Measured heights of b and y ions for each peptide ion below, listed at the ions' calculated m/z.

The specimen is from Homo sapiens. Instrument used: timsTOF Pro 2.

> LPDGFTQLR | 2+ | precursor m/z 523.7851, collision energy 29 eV
383.193: 33 "b_4"
416.262: 38 "y_3"
517.309: 24 "y_4"
530.261: 20 "b_5"
664.378: 24 "y_5"
721.399: 100 "y_6"
759.367: 18 "b_7"
836.426: 53 "y_7"
933.479: 33 "y_8"

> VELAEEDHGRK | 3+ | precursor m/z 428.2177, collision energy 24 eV
229.118: 18 "b_2"
360.235: 40 "y_3"
462.209: 94 "b_8 2+"
497.294: 40 "y_4"
527.767: 100 "y_9 2+"
592.289: 74 "y_10 2+"
612.321: 21 "y_5"
741.364: 18 "y_6"

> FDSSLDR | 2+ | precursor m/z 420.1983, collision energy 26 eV
263.103: 14 "b_2"
290.146: 5 "y_2"
350.135: 10 "b_3"
403.230: 11 "y_3"
490.262: 23 "y_4"
577.294: 74 "y_5"
692.321: 100 "y_6"

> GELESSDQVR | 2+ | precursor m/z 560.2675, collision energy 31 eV
274.187: 19 "y_2"
300.155: 15 "b_3"
402.246: 12 "y_3"
429.198: 4 "b_4"
516.230: 3 "b_5"
517.273: 21 "y_4"
604.305: 29 "y_5"
691.337: 100 "y_6"
718.289: 4 "b_7"
820.380: 69 "y_7"
933.464: 18 "y_8"
945.416: 1 "b_9"

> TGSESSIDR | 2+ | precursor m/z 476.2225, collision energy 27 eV
246.108: 21 "b_3"
403.230: 12 "y_3"
490.262: 46 "y_4"
577.294: 100 "y_5"
706.337: 53 "y_6"
793.369: 58 "y_7"
850.390: 67 "y_8"

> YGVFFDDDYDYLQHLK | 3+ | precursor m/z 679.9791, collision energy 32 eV
221.092: 24 "b_2"
260.197: 25 "y_2"
319.703: 19 "y_5 2+"
320.160: 56 "b_3"
397.256: 100 "y_3"
467.229: 10 "b_4"
525.314: 72 "y_4"
540.280: 93 "y_8 2+"
597.793: 48 "y_9 2+"
614.297: 8 "b_5"
638.398: 56 "y_5"
655.307: 40 "y_10 2+"
712.820: 90 "y_11 2+"
786.354: 77 "y_12 2+"
801.462: 46 "y_6"
844.351: 18 "b_7"
859.888: 82 "y_13 2+"
909.423: 43 "y_14 2+"
916.489: 55 "y_7"
937.933: 9 "y_15 2+"
959.378: 8 "b_8"
1079.552: 21 "y_8"
1194.579: 9 "y_9"
1309.606: 58 "y_10"
1424.633: 29 "y_11"